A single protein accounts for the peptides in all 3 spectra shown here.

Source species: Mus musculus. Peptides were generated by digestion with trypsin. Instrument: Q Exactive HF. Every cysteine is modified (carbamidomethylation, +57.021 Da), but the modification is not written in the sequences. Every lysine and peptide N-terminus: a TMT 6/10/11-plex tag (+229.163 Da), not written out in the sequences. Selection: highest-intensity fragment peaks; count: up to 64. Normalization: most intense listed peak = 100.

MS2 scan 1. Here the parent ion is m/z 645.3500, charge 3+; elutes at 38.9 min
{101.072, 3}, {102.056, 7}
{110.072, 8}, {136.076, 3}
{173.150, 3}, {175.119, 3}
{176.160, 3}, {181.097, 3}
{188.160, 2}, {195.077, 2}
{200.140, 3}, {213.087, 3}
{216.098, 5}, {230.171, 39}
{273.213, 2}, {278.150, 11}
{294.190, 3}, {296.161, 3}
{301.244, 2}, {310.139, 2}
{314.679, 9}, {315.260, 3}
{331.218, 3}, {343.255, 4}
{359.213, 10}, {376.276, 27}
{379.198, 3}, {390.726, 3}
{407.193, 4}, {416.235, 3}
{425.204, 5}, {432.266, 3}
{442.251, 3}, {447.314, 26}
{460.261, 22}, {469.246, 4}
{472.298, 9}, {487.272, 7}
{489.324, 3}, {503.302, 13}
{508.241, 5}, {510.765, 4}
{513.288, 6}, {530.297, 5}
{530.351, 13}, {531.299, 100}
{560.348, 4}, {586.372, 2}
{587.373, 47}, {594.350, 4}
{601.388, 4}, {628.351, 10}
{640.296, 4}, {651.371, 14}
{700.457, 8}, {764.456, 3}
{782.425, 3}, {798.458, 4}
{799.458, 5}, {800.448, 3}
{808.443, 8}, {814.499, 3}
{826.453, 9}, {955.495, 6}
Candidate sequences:
  ETAPPTETNLGM[+15.9949]AK [99%]
Peak assignments:
| m/z | ion |
|---|---|
| 376.276 | y_1 |
| 447.314 | y_2 |
| 594.350 | y_3 |
| 651.371 | y_4 |
| 764.456 | y_5 |
| 359.213 | b_1 |
| 460.261 | b_2 |
| 531.299 | b_3 |
| 628.351 | b_4 |
| 826.453 | b_6 |
| 955.495 | b_7 |
| 530.351 | y_3-64 |
| 587.373 | y_4-64 |
| 700.457 | y_5-64 |
| 814.499 | y_6-64 |
| 442.251 | b_2-18 |
| 513.288 | b_3-18 |
| 808.443 | b_6-18 |
| 331.218 | a_1 |
| 432.266 | a_2 |
| 503.302 | a_3 |
| 798.458 | a_6 |
| 216.098 | internal TN |
| 278.150 | internal PPT-18 |
| 296.161 | internal PPT |
| 425.204 | internal PPTE |
| 640.296 | internal PPTETN |
| 102.056 | imm. E |
| 230.171 | cleaved tag |

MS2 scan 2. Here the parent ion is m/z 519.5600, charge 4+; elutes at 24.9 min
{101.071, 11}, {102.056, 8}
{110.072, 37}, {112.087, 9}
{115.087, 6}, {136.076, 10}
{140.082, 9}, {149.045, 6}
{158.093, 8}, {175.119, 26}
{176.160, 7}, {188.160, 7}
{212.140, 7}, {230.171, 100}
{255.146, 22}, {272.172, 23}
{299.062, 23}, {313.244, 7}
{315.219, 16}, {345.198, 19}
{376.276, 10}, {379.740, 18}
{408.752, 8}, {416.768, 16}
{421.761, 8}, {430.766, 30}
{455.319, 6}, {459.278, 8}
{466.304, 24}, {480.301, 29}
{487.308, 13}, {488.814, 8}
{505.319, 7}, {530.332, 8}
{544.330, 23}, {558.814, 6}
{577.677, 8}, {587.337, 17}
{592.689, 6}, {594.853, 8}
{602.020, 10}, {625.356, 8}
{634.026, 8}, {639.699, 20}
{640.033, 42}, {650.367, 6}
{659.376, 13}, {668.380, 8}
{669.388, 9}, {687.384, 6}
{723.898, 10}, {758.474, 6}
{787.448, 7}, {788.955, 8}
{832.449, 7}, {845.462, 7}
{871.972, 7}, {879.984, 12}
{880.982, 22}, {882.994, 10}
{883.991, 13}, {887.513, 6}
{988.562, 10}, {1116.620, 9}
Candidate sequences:
  DKGTVQTEEKPR [99%]
Peak assignments:
| m/z | ion |
|---|---|
| 175.119 | y_1 |
| 272.172 | y_2 |
| 315.219 | y_3^2 |
| 758.474 | y_4 |
| 379.740 | y_4^2 |
| 887.513 | y_5 |
| 988.562 | y_6 |
| 1116.620 | y_7 |
| 558.814 | y_7^2 |
| 687.384 | y_10^2 |
| 577.677 | y_11^3 |
| 345.198 | b_1 |
| 430.766 | b_4^2 |
| 480.301 | b_5^2 |
| 544.330 | b_6^2 |
| 594.853 | b_7^2 |
| 659.376 | b_8^2 |
| 723.898 | b_9^2 |
| 602.020 | b_10^3 |
| 158.093 | y_1-17 |
| 255.146 | y_2-17 |
| 421.761 | b_4-18^2 |
| 650.367 | b_8-18^2 |
| 101.071 | imm. Q |
| 102.056 | imm. E |
| 112.087 | imm. R-17 |
| 230.171 | cleaved tag |

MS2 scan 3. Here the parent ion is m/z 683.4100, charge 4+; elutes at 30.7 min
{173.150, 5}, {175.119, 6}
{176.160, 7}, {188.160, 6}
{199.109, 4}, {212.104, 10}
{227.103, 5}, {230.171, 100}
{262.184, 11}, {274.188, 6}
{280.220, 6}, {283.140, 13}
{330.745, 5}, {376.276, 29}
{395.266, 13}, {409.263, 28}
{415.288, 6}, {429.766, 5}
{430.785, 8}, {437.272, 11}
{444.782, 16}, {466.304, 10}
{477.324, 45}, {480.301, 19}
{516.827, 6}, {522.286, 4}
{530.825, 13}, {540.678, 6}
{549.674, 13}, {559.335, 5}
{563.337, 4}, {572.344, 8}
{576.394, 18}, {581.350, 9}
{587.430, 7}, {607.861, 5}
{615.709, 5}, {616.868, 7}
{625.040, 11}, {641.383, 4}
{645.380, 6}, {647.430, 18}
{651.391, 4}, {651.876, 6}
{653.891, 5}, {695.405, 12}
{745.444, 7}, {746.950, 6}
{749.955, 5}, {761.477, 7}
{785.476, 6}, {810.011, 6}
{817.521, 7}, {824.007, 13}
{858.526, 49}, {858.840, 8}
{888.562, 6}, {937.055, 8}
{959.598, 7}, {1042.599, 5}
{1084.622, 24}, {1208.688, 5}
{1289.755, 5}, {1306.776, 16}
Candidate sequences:
  KTEAATTAGKPEPNAVTK [99%]
Peak assignments:
| m/z | ion |
|---|---|
| 376.276 | y_1 |
| 477.324 | y_2 |
| 576.394 | y_3 |
| 647.430 | y_4 |
| 761.477 | y_5 |
| 858.526 | y_6 |
| 429.766 | y_6^2 |
| 1084.622 | y_8 |
| 749.955 | y_10^2 |
| 785.476 | y_11^2 |
| 587.430 | b_1 |
| 817.521 | b_3 |
| 409.263 | b_3^2 |
| 888.562 | b_4 |
| 444.782 | b_4^2 |
| 959.598 | b_5 |
| 480.301 | b_5^2 |
| 530.825 | b_6^2 |
| 581.350 | b_7^2 |
| 616.868 | b_8^2 |
| 1289.755 | b_9 |
| 645.380 | b_9^2 |
| 824.007 | b_10^2 |
| 549.674 | b_10^3 |
| 937.055 | b_12^2 |
| 625.040 | b_12^3 |
| 1042.599 | b_14^2 |
| 695.405 | b_14^3 |
| 572.344 | b_7-18^2 |
| 607.861 | b_8-18^2 |
| 199.109 | internal PE-28 |
| 212.104 | internal PN |
| 227.103 | internal PE |
| 283.140 | internal PNA |
| 415.288 | internal GK |
| 641.383 | internal GKPE |
| 230.171 | cleaved tag |

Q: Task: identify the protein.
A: Microtubule-associated protein 4 (Map4, P27546).

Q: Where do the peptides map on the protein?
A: ETAPPTETNLGMAK (459-472), DKGTVQTEEKPR (565-576), KTEAATTAGKPEPNAVTK (932-949).

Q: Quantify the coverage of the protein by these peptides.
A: The covered part amounts to 44 of 1125 residues (4%).